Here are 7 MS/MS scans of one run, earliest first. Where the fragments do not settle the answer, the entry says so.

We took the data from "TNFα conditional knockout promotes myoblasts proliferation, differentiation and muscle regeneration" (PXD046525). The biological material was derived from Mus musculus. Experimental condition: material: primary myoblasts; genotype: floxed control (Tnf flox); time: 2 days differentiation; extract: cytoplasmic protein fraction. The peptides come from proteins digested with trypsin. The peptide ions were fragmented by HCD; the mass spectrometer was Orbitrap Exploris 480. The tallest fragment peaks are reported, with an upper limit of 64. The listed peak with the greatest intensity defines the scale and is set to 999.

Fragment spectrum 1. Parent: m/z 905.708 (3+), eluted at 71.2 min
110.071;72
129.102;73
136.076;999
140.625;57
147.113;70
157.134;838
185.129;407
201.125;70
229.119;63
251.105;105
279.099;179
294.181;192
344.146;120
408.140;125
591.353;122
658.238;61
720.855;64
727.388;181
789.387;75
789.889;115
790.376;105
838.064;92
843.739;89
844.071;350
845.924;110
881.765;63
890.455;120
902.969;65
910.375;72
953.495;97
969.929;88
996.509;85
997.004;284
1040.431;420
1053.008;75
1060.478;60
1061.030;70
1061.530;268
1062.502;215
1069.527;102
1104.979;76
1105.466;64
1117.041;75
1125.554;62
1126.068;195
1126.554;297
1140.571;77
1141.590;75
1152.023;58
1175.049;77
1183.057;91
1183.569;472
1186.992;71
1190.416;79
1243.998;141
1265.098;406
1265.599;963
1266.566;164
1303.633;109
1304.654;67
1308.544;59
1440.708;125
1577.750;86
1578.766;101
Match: VEDYEPYPDDGMGYGDYPMLPNR, carrying a sodium ion in place of a proton (+21.982 Da) at an undetermined site
How sure: 40%
Close rivals: n/a
Precursor neutral mass: 2714.102 Da
Explained peaks:
110.071;72 (?)
129.102;73 (?)
136.076;999 (Imm-Y)
140.625;57 (?)
147.113;70 (?)
157.134;838 (?)
185.129;407 (?)
201.125;70 (a2)
229.119;63 (b2)
251.105;105 (?)
279.099;179 (?)
294.181;192 (?)
344.146;120 (b3)
408.140;125 (int(EDY))
591.353;122 (?)
658.238;61 (?)
720.855;64 (?)
727.388;181 (y6)
789.387;75 (?)
789.889;115 (?)
790.376;105 (?)
838.064;92 (?)
843.739;89 (?)
844.071;350 (?)
845.924;110 (?)
881.765;63 (?)
890.455;120 (y7)
902.969;65 (?)
910.375;72 (y16++)
953.495;97 (?)
969.929;88 (?)
996.509;85 (?)
997.004;284 (?)
1040.431;420 (y18++)
1053.008;75 (?)
1060.478;60 (?)
1061.030;70 (?)
1061.530;268 (?)
1062.502;215 (y9)
1069.527;102 (?)
1104.979;76 (?)
1105.466;64 (?)
1117.041;75 (?)
1125.554;62 (?)
1126.068;195 (?)
1126.554;297 (?)
1140.571;77 (?)
1141.590;75 (?)
1152.023;58 (?)
1175.049;77 (?)
1183.057;91 (?)
1183.569;472 (?)
1186.992;71 (?)
1190.416;79 (?)
1243.998;141 (y21++)
1265.098;406 (?)
1265.599;963 (?)
1266.566;164 (?)
1303.633;109 (?)
1304.654;67 (?)
1308.544;59 (?)
1440.708;125 (?)
1577.750;86 (?)
1578.766;101 (?)

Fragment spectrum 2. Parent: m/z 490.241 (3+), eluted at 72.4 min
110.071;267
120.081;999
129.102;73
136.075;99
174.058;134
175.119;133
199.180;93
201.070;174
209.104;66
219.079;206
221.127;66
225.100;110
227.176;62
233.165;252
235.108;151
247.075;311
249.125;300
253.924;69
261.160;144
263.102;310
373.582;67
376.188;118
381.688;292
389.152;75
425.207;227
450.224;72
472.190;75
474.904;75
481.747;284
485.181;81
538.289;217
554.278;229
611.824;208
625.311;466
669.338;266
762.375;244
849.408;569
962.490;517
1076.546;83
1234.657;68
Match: MDFILSHALYCR
How sure: 99%
Close rivals: n/a
Molecular formula: C66H101N17O17S2; Protein's organism: Mus musculus; Precursor neutral mass: 1467.701 Da; Residues whose order the peaks leave open: L9-C11
Explained peaks:
110.071;267 (Imm-H)
120.081;999 (Imm-F)
129.102;73 (?)
136.075;99 (Imm-Y)
174.058;134 (?)
175.119;133 (y1)
199.180;93 (int(IL-CO))
201.070;174 (?)
209.104;66 (int(HA))
219.079;206 (a2)
221.127;66 (?)
225.100;110 (int(SH))
227.176;62 (int(IL))
233.165;252 (int(FI-CO))
235.108;151 (int(DF-CO))
247.075;311 (b2)
249.125;300 (?)
253.924;69 (?)
261.160;144 (int(FI))
263.102;310 (int(DF))
373.582;67 (?)
376.188;118 (int(DFI))
381.688;292 (y6++)
389.152;75 (?)
425.207;227 (y7++)
450.224;72 (?)
472.190;75 (?)
474.904;75 (?)
481.747;284 (y8++)
485.181;81 (?)
538.289;217 (y9++)
554.278;229 (y4)
611.824;208 (y10++)
625.311;466 (y5)
669.338;266 (y11++)
762.375;244 (y6)
849.408;569 (y7)
962.490;517 (y8)
1076.546;83 (?)
1234.657;68 (?)

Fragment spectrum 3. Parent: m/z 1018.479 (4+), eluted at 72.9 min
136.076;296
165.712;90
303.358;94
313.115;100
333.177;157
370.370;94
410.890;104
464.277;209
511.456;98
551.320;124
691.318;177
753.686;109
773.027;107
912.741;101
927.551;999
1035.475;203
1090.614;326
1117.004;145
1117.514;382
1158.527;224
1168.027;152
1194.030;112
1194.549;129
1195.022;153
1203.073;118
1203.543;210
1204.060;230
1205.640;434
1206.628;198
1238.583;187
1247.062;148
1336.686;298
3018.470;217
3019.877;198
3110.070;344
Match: LGGLVQPHDGQC(cam)HLNEAN(deam)EYTASNQMDYPSLALLGEK
How sure: 25%
Close rivals: LGGLVQPHDGQC(cam)HLN(deam)EANEYTASNQMDYPSLALLGEK (20%); LGGLVQPHDGQC(cam)HLNEANEYTASN(deam)QMDYPSLALLGEK (5%)
Positional isomers that this scan does not fully resolve.
Precursor neutral mass: 4069.887 Da
Explained peaks for the leading candidate:
136.076;296 (Imm-Y)
165.712;90 (?)
303.358;94 (?)
313.115;100 (?)
333.177;157 (y3)
370.370;94 (?)
410.890;104 (?)
464.277;209 (y9++)
511.456;98 (?)
551.320;124 (b6-NH3)
691.318;177 (b13-H2O++)
753.686;109 (?)
773.027;107 (?)
912.741;101 (?)
927.551;999 (y9)
1035.475;203 (?)
1090.614;326 (y10)
1117.004;145 (?)
1117.514;382 (b20++)
1158.527;224 (y21++)
1168.027;152 (b21++)
1194.030;112 (?)
1194.549;129 (b22-H2O++)
1195.022;153 (b22-NH3++)
1203.073;118 (?)
1203.543;210 (b22++)
1204.060;230 (?)
1205.640;434 (y11)
1206.628;198 (?)
1238.583;187 (?)
1247.062;148 (b23++)
1336.686;298 (y12)
3018.470;217 (?)
3019.877;198 (?)
3110.070;344 (?)

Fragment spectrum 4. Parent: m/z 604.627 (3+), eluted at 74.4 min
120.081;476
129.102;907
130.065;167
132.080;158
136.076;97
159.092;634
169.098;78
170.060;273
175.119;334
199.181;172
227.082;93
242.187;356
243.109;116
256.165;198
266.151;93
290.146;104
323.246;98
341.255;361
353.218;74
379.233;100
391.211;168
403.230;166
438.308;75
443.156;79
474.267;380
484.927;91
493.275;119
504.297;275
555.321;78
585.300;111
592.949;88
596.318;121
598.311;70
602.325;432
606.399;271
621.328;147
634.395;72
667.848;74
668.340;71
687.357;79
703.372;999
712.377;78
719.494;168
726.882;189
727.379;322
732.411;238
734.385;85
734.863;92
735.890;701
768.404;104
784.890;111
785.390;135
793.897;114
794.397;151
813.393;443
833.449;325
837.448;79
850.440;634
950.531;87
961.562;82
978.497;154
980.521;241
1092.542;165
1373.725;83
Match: WGTDEDKFTEVLCLR
How sure: 99%
Close rivals: n/a
Molecular formula: C80H122N20O26S; Protein's organism: Mus musculus; Precursor neutral mass: 1810.859 Da; Residues whose order the peaks leave open: T3-K7, E10-V11, C13-L14
Explained peaks:
120.081;476 (Imm-F)
129.102;907 (?)
130.065;167 (?)
132.080;158 (?)
136.076;97 (?)
159.092;634 (Imm-W)
169.098;78 (?)
170.060;273 (?)
175.119;334 (y1)
199.181;172 (?)
227.082;93 (?)
242.187;356 (?)
243.109;116 (?)
256.165;198 (?)
266.151;93 (?)
290.146;104 (?)
323.246;98 (?)
341.255;361 (?)
353.218;74 (?)
379.233;100 (?)
391.211;168 (y3)
403.230;166 (?)
438.308;75 (?)
443.156;79 (?)
474.267;380 (?)
484.927;91 (?)
493.275;119 (?)
504.297;275 (y4)
555.321;78 (?)
585.300;111 (?)
592.949;88 (?)
596.318;121 (?)
598.311;70 (?)
602.325;432 (?)
606.399;271 (?)
621.328;147 (?)
634.395;72 (?)
667.848;74 (y11-H2O++)
668.340;71 (y11-NH3++)
687.357;79 (?)
703.372;999 (?)
712.377;78 (?)
719.494;168 (?)
726.882;189 (?)
727.379;322 (?)
732.411;238 (y6)
734.385;85 (?)
734.863;92 (?)
735.890;701 (?)
768.404;104 (?)
784.890;111 (y13++)
785.390;135 (y13++ M+1)
793.897;114 (?)
794.397;151 (?)
813.393;443 (y14++)
833.449;325 (y7)
837.448;79 (?)
850.440;634 (?)
950.531;87 (?)
961.562;82 (?)
978.497;154 (?)
980.521;241 (y8)
1092.542;165 (?)
1373.725;83 (?)

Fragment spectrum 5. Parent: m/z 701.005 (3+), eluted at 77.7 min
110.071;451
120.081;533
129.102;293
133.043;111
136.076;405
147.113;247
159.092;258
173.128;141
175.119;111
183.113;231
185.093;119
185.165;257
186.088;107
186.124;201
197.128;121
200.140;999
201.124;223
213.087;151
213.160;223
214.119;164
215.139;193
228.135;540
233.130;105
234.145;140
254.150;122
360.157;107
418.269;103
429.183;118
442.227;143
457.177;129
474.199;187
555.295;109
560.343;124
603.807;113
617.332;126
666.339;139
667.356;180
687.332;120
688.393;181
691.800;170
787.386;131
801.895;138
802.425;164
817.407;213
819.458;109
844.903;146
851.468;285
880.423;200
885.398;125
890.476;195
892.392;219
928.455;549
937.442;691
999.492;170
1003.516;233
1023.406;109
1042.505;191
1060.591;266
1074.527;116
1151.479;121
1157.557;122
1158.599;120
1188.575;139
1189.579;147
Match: NINADEAAAMGAVYQAAALSK with a sodium ion in place of a proton (+21.982 Da); the site is not settled
How sure: 90%
Close rivals: n/a
Protein's organism: Mus musculus; Precursor neutral mass: 2099.993 Da
Explained peaks:
110.071;451 (?)
120.081;533 (?)
129.102;293 (y1-H2O)
133.043;111 (?)
136.076;405 (Imm-Y)
147.113;247 (y1)
159.092;258 (?)
173.128;141 (?)
175.119;111 (?)
183.113;231 (?)
185.093;119 (?)
185.165;257 (?)
186.088;107 (?)
186.124;201 (?)
197.128;121 (?)
200.140;999 (a2)
201.124;223 (y4-NH3++)
213.087;151 (?)
213.160;223 (?)
214.119;164 (int(AAA))
215.139;193 (?)
228.135;540 (b2)
233.130;105 (?)
234.145;140 (y2)
254.150;122 (?)
360.157;107 (?)
418.269;103 (y4)
429.183;118 (?)
442.227;143 (?)
457.177;129 (?)
474.199;187 (?)
555.295;109 (?)
560.343;124 (y6)
603.807;113 (?)
617.332;126 (?)
666.339;139 (?)
667.356;180 (y14-H2O++)
687.332;120 (?)
688.393;181 (y7)
691.800;170 (?)
787.386;131 (y16++)
801.895;138 (?)
802.425;164 (?)
817.407;213 (?)
819.458;109 (?)
844.903;146 (y17++)
851.468;285 (y8)
880.423;200 (y18++)
885.398;125 (?)
890.476;195 (?)
892.392;219 (b9)
928.455;549 (?)
937.442;691 (y19++)
999.492;170 (?)
1003.516;233 (?)
1023.406;109 (b10)
1042.505;191 (?)
1060.591;266 (y11-H2O)
1074.527;116 (?)
1151.479;121 (b12)
1157.557;122 (?)
1158.599;120 (?)
1188.575;139 (?)
1189.579;147 (?)

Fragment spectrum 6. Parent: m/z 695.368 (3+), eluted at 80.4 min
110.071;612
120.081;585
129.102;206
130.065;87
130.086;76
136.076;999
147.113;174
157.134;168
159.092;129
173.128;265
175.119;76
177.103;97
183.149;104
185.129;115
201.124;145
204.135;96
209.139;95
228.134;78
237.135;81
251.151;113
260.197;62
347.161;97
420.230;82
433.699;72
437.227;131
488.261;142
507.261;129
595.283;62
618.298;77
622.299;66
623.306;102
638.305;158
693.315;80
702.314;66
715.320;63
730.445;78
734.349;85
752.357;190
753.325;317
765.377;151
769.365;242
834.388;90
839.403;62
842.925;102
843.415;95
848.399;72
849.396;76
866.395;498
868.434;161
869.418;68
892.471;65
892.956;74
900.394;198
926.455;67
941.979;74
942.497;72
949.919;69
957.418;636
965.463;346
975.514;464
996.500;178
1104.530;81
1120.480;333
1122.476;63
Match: LNHN(deam)AAFVQIPIGLEGDFK
How sure: 80%
Close rivals: LN(deam)HNAAFVQIPIGLEGDFK (15%)
Positional isomers that this scan does not fully resolve.
Protein's organism: Mus musculus; Precursor neutral mass: 2083.082 Da
Explained peaks for the leading candidate:
110.071;612 (Imm-H)
120.081;585 (Imm-F)
129.102;206 (y1-H2O)
130.065;87 (?)
130.086;76 (y1-NH3)
136.076;999 (?)
147.113;174 (y1)
157.134;168 (?)
159.092;129 (?)
173.128;265 (?)
175.119;76 (?)
177.103;97 (?)
183.149;104 (?)
185.129;115 (?)
201.124;145 (?)
204.135;96 (?)
209.139;95 (?)
228.134;78 (b2)
237.135;81 (?)
251.151;113 (?)
260.197;62 (?)
347.161;97 (?)
420.230;82 (?)
433.699;72 (?)
437.227;131 (?)
488.261;142 (y9++)
507.261;129 (?)
595.283;62 (y5)
618.298;77 (?)
622.299;66 (b6)
623.306;102 (?)
638.305;158 (?)
693.315;80 (?)
702.314;66 (?)
715.320;63 (?)
730.445;78 (?)
734.349;85 (?)
752.357;190 (?)
753.325;317 (?)
765.377;151 (y7)
769.365;242 (b7)
834.388;90 (?)
839.403;62 (?)
842.925;102 (?)
843.415;95 (?)
848.399;72 (?)
849.396;76 (?)
866.395;498 (?)
868.434;161 (b8)
869.418;68 (?)
892.471;65 (?)
892.956;74 (?)
900.394;198 (?)
926.455;67 (?)
941.979;74 (?)
942.497;72 (?)
949.919;69 (?)
957.418;636 (?)
965.463;346 (?)
975.514;464 (y9)
996.500;178 (b9)
1104.530;81 (?)
1120.480;333 (?)
1122.476;63 (?)

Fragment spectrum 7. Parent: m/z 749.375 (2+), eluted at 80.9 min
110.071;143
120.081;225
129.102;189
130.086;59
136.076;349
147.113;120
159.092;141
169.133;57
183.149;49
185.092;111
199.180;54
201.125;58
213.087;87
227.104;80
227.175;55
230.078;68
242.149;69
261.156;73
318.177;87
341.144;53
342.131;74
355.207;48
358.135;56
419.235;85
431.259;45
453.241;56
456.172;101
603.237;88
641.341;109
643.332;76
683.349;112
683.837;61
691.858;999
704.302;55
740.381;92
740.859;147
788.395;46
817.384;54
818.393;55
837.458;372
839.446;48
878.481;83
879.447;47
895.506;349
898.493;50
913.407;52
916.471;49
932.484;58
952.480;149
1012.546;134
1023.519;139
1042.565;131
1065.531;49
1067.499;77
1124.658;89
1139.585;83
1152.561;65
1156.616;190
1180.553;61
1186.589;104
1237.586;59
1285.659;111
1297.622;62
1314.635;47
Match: no reliable match
Precursor neutral mass: 1496.735 Da